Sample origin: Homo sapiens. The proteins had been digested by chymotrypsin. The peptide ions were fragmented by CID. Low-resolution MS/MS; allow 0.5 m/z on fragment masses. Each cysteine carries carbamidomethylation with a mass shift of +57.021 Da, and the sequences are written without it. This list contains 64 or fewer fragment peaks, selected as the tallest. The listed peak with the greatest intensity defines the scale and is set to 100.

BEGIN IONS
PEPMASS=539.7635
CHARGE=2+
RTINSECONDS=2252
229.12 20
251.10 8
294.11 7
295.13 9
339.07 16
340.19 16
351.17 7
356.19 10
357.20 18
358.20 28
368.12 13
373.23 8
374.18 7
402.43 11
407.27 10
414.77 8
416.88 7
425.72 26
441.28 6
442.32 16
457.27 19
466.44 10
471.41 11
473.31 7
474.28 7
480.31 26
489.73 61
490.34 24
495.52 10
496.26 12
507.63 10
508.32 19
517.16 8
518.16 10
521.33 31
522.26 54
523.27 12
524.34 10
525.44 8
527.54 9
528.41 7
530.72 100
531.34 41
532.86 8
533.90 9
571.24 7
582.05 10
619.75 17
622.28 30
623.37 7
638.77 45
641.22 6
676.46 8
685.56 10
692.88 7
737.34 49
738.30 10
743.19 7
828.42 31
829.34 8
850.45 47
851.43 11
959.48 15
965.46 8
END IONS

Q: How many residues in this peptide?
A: 9 amino acid residues.

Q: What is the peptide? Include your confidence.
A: {"LDIDNTRMT": "almost certain"}

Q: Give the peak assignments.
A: 229.12 = b2; 251.10 = y2; 407.27 = y3; 414.77 = b7^2+; 416.88 = y7-18^2+; 425.72 = y7^2+; 457.27 = b4; 508.32 = y4; 530.72 = parent-18^2+; 571.24 = b5; 622.28 = y5; 623.37 = y5 M+1; 737.34 = y6; 738.30 = y6 M+1; 828.42 = b7; 829.34 = b7 M+1; 850.45 = y7; 851.43 = y7 M+1; 959.48 = b8; 965.46 = y8

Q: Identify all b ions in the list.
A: b2, b4, b5, b7 and b8.